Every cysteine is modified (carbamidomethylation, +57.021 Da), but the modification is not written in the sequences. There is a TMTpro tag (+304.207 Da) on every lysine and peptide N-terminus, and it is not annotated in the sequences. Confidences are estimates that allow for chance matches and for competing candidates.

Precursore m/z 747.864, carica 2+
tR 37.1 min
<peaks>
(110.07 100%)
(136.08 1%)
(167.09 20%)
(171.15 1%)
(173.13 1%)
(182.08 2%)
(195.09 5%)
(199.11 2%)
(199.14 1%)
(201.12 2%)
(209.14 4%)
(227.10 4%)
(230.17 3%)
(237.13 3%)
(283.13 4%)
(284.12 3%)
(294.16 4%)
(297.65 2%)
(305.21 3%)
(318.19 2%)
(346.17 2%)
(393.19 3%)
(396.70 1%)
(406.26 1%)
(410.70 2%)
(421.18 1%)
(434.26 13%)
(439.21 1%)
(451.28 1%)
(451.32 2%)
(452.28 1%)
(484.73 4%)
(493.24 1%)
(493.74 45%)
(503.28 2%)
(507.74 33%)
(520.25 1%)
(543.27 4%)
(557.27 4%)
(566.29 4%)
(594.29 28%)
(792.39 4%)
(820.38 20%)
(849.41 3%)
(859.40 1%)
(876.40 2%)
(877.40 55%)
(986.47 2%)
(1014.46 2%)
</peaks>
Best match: ECPEGHVVTY
Probability: 99%
PTMs: only the fixed ones
Formula: C59[13C]7H100N14[15N]2O21S
Monoisotopic mass: 1493.7145 Da
Explained intensity: 80%
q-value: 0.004
Observed mass: 1493.713 Da
Specificity: one end was not made by the enzyme
Order not fixed by the main ion series: P3-E4
Peaks accounted for: y1 182.08 | y2 283.13 | b1 434.26 | b2 594.29 | b4 820.38 | b5 877.40 | b6 1014.46 | b6++ 507.74 | b7++ 557.27 | a1 406.26 | a2 566.29 | a4 792.39 | a5 849.41 | a6 986.47 | int GH-CO 167.09 | int VV-CO 171.15 | int VT-CO 173.13 | int GH 195.09 | int PE-CO 199.11 | int VV 199.14 | int VT 201.12 | int HV-CO 209.14 | int PE 227.10 | int HV 237.13 | int PEG 284.12 | int GHV 294.16 | int PEGH 421.18 | int PEGHV 520.25 | imm H 110.07 | imm Y 136.08 | intact tag 305.21

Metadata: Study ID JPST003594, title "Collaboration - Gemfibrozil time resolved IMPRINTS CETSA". The biological source of the sample is Homo sapiens. The sample: strain: PC3; fraction: 18. Digested with trypsin. The mass spectrometer used was Q Exactive, with HCD as the fragmentation method.